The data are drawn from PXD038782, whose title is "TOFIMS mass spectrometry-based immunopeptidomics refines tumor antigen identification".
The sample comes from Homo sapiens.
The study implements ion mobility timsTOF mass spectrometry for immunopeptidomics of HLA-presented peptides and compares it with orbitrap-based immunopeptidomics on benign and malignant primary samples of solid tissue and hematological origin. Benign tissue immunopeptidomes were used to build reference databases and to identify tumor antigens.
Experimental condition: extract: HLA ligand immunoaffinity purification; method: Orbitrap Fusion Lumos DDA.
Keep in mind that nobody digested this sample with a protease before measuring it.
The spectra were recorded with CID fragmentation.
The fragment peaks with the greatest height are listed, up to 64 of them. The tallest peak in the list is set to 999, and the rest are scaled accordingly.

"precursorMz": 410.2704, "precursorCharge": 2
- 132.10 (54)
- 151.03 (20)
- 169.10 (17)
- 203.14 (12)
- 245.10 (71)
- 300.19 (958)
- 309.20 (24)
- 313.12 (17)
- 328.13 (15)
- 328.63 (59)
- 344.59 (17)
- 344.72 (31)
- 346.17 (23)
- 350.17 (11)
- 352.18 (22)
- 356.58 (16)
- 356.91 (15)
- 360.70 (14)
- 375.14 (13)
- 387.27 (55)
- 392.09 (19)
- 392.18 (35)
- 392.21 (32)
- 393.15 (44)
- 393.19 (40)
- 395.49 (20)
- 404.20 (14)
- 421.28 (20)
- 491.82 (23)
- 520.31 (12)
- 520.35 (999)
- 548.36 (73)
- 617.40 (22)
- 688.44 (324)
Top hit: LPPLVPAI
Assignment confidence: good
Close rivals: PPLVLPAL, speculative
More than one peptide fits the precursor and some of the fragments.
Mods: none | Calculated mass: 818.5266 Da | Precursor mass error: -0.4 ppm | Cleavages seen: 4 of 7 | Protein: Stalled ribosome sensor GCN1 (GCN1, Q92616) | Protein positions: 1363-1370 | Protein's organism: Homo sapiens | Observed mass: 818.526 Da | Residues whose order the peaks leave open: L1-L4
Peak identities, assuming the first:
y1 132.10
y2 203.14
y3 300.19
b4 421.28
b5 520.35
b6 617.40
b7 688.44
internal-PA 169.10